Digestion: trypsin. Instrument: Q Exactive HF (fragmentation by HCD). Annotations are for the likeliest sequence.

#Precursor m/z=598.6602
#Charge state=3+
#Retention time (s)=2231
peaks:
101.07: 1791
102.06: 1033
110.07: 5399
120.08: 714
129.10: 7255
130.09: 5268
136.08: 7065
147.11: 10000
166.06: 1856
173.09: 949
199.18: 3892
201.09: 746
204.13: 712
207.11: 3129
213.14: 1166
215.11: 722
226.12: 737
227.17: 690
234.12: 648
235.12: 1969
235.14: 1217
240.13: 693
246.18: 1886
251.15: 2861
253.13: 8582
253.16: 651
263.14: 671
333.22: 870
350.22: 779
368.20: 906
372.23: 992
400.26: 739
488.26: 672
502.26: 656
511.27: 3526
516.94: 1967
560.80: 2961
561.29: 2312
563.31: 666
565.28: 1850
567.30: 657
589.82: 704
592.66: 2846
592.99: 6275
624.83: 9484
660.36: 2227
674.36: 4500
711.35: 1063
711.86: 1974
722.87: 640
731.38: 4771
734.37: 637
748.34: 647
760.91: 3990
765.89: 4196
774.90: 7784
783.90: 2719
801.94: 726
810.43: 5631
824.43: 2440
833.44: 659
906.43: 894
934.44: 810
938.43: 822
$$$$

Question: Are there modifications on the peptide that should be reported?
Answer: No modification to report.

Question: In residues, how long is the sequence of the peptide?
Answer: 17 amino acid residues.

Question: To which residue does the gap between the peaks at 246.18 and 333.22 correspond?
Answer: Gap 87.04: serine (S), residue mass 87.03.

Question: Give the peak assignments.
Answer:
  147.11 y_1
  246.18 y_2
  333.22 y_3
  734.37 b_7
  511.27 b_10^2
  560.80 b_11^2
  624.83 b_12^2
  674.36 b_13^2
  731.38 b_14^2
  774.90 b_15^2
  824.43 b_16^2
  129.10 y_1-18
  130.09 y_1-17
  810.43 y_16-18^2
  502.26 b_10-18^2
  722.87 b_14-17^2
  765.89 b_15-18^2
  592.66 precursor-18^3
  592.99 precursor-17^3
  101.07 immonium Q
  136.08 immonium Y

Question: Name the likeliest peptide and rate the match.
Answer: RGSYRGGSISVQVNSVK
Estimated confidence: 99%